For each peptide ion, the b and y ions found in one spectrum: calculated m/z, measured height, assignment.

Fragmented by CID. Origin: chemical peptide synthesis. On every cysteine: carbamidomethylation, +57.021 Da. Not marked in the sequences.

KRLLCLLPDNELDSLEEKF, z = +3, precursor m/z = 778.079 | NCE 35
285.203 : 10 (b2)
294.181 : 40 (y2)
336.205 : 20 (b5++)
392.747 : 110 (b6++)
398.287 : 20 (b3)
423.224 : 70 (y3)
449.289 : 420 (b7++)
497.815 : 30 (b8++)
511.371 : 80 (b4)
552.266 : 80 (y4)
555.329 : 180 (b9++)
612.350 : 90 (b10++)
665.350 : 40 (y5)
671.402 : 50 (b5)
676.871 : 270 (b11++)
718.333 : 1000 (y12++)
733.413 : 210 (b12++)
752.383 : 200 (y6)
784.486 : 90 (b6)
790.927 : 190 (b13++)
831.417 : 10 (y14++)
834.443 : 70 (b14++)
867.409 : 210 (y7)
890.985 : 190 (b15++)
897.570 : 750 (b7)
955.506 : 530 (b16++)
980.494 : 180 (y8)
1020.028 : 740 (b17++)
1024.516 : 20 (y17++)
1084.075 : 190 (b18++)
1102.567 : 50 (y18++)
1109.536 : 70 (y9)
1223.579 : 110 (y10)
1338.606 : 30 (y11)
1435.659 : 360 (y12)

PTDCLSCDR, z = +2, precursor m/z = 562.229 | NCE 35
175.119 : 60 (y1)
199.108 : 130 (b2)
290.146 : 50 (y2)
314.135 : 170 (b3)
405.665 : 30 (y6++)
450.177 : 170 (y3)
463.179 : 20 (y7++)
474.165 : 160 (b4)
513.703 : 80 (y8++)
537.209 : 890 (y4)
587.249 : 160 (b5)
650.293 : 330 (y5)
674.281 : 40 (b6)
810.323 : 410 (y6)
834.312 : 20 (b7)
925.350 : 1000 (y7)
949.339 : 170 (b8)
1026.398 : 400 (y8)

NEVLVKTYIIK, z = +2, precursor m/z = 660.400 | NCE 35
244.093 : 237 (b2)
260.197 : 102 (y2)
343.161 : 542 (b3)
373.281 : 68 (y3)
383.247 : 17 (y6++)
392.732 : 17 (b7++)
432.781 : 34 (y7++)
456.245 : 220 (b4)
474.263 : 17 (b8++)
489.323 : 85 (y8++)
530.805 : 51 (b9++)
536.344 : 102 (y4)
538.858 : 1000 (y9++)
555.314 : 119 (b5)
587.348 : 68 (b10++)
603.379 : 169 (y10++)
637.392 : 424 (y5)
683.409 : 17 (b6)
765.487 : 475 (y6)
784.456 : 51 (b7)
864.555 : 678 (y7)
947.520 : 68 (b8)
977.639 : 813 (y8)
1060.604 : 220 (b9)
1076.708 : 288 (y9)
1173.688 : 203 (b10)

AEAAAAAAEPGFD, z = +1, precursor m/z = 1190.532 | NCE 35
414.198 : 20 (b5)
435.187 : 50 (y4)
485.235 : 80 (b6)
556.273 : 110 (b7)
564.230 : 50 (y5)
627.310 : 120 (b8)
635.267 : 10 (y6)
706.304 : 20 (y7)
756.352 : 1000 (b9)
777.341 : 30 (y8)
848.378 : 30 (y9)
853.405 : 20 (b10)
910.427 : 40 (b11)
990.453 : 10 (y11)
1057.495 : 360 (b12)

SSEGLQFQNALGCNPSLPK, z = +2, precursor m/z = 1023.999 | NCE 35
357.250 : 70 (y3)
361.135 : 20 (b4)
444.282 : 20 (y4)
474.219 : 30 (b5)
493.260 : 20 (y9++)
541.334 : 320 (y5)
585.800 : 60 (y11++)
602.278 : 70 (b6)
649.830 : 30 (y12++)
655.377 : 230 (y6)
749.346 : 120 (b7)
787.393 : 150 (y14++)
815.408 : 130 (y7)
843.935 : 510 (y15++)
872.429 : 1000 (y8)
877.405 : 140 (b8)
936.967 : 60 (y17++)
980.483 : 120 (y18++)
985.514 : 490 (y9)
991.448 : 130 (b9)
1056.551 : 280 (y10)
1062.485 : 110 (b10)
1170.594 : 300 (y11)
1175.569 : 210 (b11)
1232.591 : 50 (b12)
1298.652 : 190 (y12)
1392.621 : 90 (b13)
1445.721 : 190 (y13)
1506.664 : 180 (b14)
1573.779 : 80 (y14)
1603.717 : 20 (b15)
1690.749 : 30 (b16)
1803.833 : 390 (b17)
1900.886 : 20 (b18)

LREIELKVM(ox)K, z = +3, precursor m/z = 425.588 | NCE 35
147.113 : 34 (y1)
200.121 : 34 (b3++)
261.159 : 51 (y4++)
270.192 : 17 (b2)
294.148 : 34 (y2)
317.701 : 1000 (y5++)
321.184 : 17 (b5++)
382.223 : 17 (y6++)
393.217 : 356 (y3)
399.235 : 153 (b3)
438.765 : 85 (y7++)
491.308 : 68 (b8++)
503.286 : 51 (y8++)
512.319 : 119 (b4)
521.312 : 136 (y4)
564.826 : 51 (b9++)
581.337 : 34 (y9++)
634.396 : 68 (y5)
641.362 : 695 (b5)
754.446 : 119 (b6)

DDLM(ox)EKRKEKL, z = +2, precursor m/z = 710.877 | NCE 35
260.197 : 90 (y2)
344.145 : 40 (b3)
389.239 : 20 (y3)
401.269 : 20 (y6++)
491.181 : 50 (b4)
517.334 : 120 (y4)
539.308 : 90 (y8++)
581.282 : 80 (b9++)
595.850 : 1000 (y9++)
620.223 : 60 (b5)
645.330 : 1000 (b10++)
653.363 : 750 (y10++)
673.436 : 120 (y5)
801.531 : 230 (y6)
904.419 : 60 (b7)
930.573 : 80 (y7)
1032.514 : 100 (b8)
1077.609 : 10 (y8)
1161.557 : 140 (b9)

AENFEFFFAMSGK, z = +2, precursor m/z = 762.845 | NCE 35
291.166 : 280 (y3)
315.130 : 130 (b3)
422.207 : 290 (y4)
462.198 : 190 (b4)
493.244 : 510 (y5)
591.241 : 310 (b5)
605.784 : 50 (y10++)
640.312 : 510 (y6)
662.805 : 340 (y11++)
727.326 : 120 (y12++)
738.309 : 310 (b6)
787.381 : 740 (y7)
885.378 : 210 (b7)
934.449 : 1000 (y8)
1032.446 : 170 (b8)
1063.492 : 860 (y9)
1103.483 : 250 (b9)
1210.560 : 340 (y10)
1234.524 : 360 (b10)
1321.556 : 150 (b11)
1324.603 : 250 (y11)
1378.577 : 20 (b12)

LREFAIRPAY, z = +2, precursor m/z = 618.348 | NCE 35
182.081 : 40 (y1)
253.118 : 390 (y2)
270.192 : 160 (b2)
309.174 : 10 (b5++)
310.182 : 20 (y5++)
350.171 : 230 (y3)
365.716 : 30 (b6++)
399.235 : 100 (b3)
419.235 : 10 (y7++)
443.767 : 1000 (b7++)
483.756 : 170 (y8++)
492.293 : 120 (b8++)
506.272 : 220 (y4)
527.811 : 620 (b9++)
546.303 : 100 (b4)
561.806 : 130 (y9++)
690.393 : 280 (y6)
730.425 : 390 (b6)
837.462 : 520 (y7)
886.526 : 140 (b7)
966.504 : 800 (y8)
983.578 : 20 (b8)
1054.616 : 40 (b9)

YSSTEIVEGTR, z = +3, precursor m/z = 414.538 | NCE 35
231.619 : 111 (y4++)
281.153 : 467 (y5++)
333.188 : 467 (y3)
338.135 : 89 (b3)
462.231 : 1000 (y4)
496.256 : 44 (y9++)
561.299 : 178 (y5)
568.225 : 267 (b5)
681.309 : 889 (b6)
780.377 : 178 (b7)

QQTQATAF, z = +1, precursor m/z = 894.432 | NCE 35
358.172 : 30 (b3)
409.208 : 15 (y4)
486.231 : 60 (b4)
537.267 : 75 (y5)
557.268 : 224 (b5)
638.314 : 164 (y6)
658.315 : 299 (b6)
729.353 : 1000 (b7)

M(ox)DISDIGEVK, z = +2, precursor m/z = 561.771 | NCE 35
246.181 : 130 (y2)
263.070 : 210 (b2)
375.224 : 50 (y3)
376.154 : 480 (b3)
430.740 : 30 (y8++)
432.245 : 230 (y4)
463.186 : 50 (b4)
545.329 : 220 (y5)
578.213 : 70 (b5)
660.356 : 130 (y6)
691.297 : 80 (b6)
747.388 : 1000 (y7)
748.318 : 280 (b7)
860.472 : 330 (y8)
877.361 : 90 (b8)
975.499 : 60 (y9)
976.429 : 60 (b9)

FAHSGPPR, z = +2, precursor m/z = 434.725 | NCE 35
175.119 : 20 (y1)
219.113 : 10 (b2)
272.172 : 20 (y2)
325.672 : 1000 (y6++)
356.172 : 190 (b3)
361.191 : 100 (y7++)
369.224 : 90 (y3)
426.246 : 400 (y4)
443.204 : 50 (b4)
500.225 : 50 (b5)
513.278 : 370 (y5)
597.278 : 10 (b6)
650.337 : 70 (y6)

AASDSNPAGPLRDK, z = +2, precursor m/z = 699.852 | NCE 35
230.114 : 10 (b3)
262.140 : 20 (y2)
345.140 : 40 (b4)
418.241 : 70 (y3)
427.248 : 130 (y8++)
432.173 : 30 (b5)
484.270 : 50 (y9++)
527.786 : 600 (y10++)
531.325 : 10 (y4)
546.215 : 80 (b6)
569.286 : 10 (b12++)
585.299 : 120 (y11++)
626.799 : 40 (b13++)
628.378 : 480 (y5)
643.268 : 20 (b7)
664.334 : 110 (y13++)
685.399 : 380 (y6)
714.305 : 30 (b8)
756.436 : 110 (y7)
771.327 : 50 (b9)
853.489 : 1000 (y8)
967.532 : 130 (y9)
981.464 : 20 (b11)
1054.564 : 140 (y10)
1137.565 : 50 (b12)
1169.591 : 30 (y11)
1252.592 : 100 (b13)
1256.623 : 30 (y12)